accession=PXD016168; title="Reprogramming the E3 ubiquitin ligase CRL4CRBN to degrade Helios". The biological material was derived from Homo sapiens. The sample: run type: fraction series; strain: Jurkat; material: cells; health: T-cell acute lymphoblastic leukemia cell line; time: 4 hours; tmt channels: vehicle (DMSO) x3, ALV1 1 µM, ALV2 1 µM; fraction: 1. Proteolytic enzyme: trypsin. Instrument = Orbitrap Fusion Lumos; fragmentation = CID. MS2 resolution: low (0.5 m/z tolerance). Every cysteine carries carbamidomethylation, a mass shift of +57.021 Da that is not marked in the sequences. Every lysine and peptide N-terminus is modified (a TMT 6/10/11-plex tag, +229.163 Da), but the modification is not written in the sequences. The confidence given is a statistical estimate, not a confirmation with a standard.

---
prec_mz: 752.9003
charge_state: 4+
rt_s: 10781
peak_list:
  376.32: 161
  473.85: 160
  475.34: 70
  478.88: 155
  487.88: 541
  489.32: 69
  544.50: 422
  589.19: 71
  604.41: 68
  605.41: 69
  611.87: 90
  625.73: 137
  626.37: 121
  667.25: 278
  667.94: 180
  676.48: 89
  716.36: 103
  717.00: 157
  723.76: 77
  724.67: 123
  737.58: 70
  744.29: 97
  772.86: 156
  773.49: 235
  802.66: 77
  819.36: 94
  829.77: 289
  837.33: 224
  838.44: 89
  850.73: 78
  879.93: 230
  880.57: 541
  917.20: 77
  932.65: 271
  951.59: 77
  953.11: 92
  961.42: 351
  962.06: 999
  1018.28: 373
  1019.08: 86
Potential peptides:
#1 DDEFTHLYTLIVRPDNT(-h2o)YEVK (speculative, 35%)
#2 DDEFTHLYT(-h2o)LIVRPDNTYEVK (speculative, 25%)
#3 DDEFTHLYTLIVRPD(-h2o)NTYEVK (speculative, 20%)
#4 none of these (speculative, 20%)
The peaks do not settle the modification site.
Protein match: Calreticulin (CALR, P27797)
Protein positions: 165-185
Neutral mass: 3007.572 Da
Peak labels (first sequence): {"376.32": "y(1)", "475.34": "y(2)", "487.88": "b(6)++", "544.50": "b(7)++", "589.19": "b(3)", "604.41": "y(3)", "611.87": "b(13)+++", "625.73": "b(8)++", "676.48": "b(9)++", "716.36": "y(10)++", "723.76": "b(10)-H2O++", "772.86": "y(11)++", "802.66": "b(18)+++", "819.36": "b(5)-H2O", "829.77": "y(12)++", "837.33": "b(5)", "838.44": "b(5) 13C", "879.93": "y(13)++", "917.20": "b(13)++", "961.42": "y(14)++", "1018.28": "y(15)++"}